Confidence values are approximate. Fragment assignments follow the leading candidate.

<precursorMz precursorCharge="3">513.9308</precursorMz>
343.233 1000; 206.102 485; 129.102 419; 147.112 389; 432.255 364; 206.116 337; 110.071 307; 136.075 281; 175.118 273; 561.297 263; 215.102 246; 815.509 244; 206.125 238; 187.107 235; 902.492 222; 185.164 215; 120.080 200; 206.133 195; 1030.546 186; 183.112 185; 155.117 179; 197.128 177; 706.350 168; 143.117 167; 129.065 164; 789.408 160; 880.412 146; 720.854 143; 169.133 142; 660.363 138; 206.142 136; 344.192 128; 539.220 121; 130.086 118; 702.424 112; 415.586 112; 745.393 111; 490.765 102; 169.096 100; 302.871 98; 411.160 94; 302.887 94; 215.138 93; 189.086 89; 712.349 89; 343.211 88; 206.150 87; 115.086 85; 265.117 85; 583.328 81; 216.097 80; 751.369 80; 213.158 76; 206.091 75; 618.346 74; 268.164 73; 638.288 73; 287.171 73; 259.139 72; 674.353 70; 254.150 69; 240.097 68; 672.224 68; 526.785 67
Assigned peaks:
  175.118 y1
  432.255 y4
  561.297 y5
  660.363 y6
  789.408 y7
  902.492 y8
  1030.546 y9
  720.854 y13(2+)
  215.102 b2
  638.288 b6
  751.369 b7
  880.412 b8
  259.139 y2-17
  187.107 a2
  411.160 int. DASH
  110.071 H immonium
Potential peptides:
1. VDASHQIEVEGVTR: 0.99
Precursor mass error: +1.1 ppm; Intensity explained: 28%; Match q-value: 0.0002; From protein: Xin actin-binding repeat-containing protein 2 (Xirp2, Q4U4S6); Precursor neutral mass: 1538.771 Da; Order not fixed by the main ion series: A3-H5, G11-T13

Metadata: Taxonomy: Mus musculus. The sample: genotype: wild type; treatment: anti-MCCA antibody pull-down. Digest: trypsin. Acquired on Q Exactive with HCD.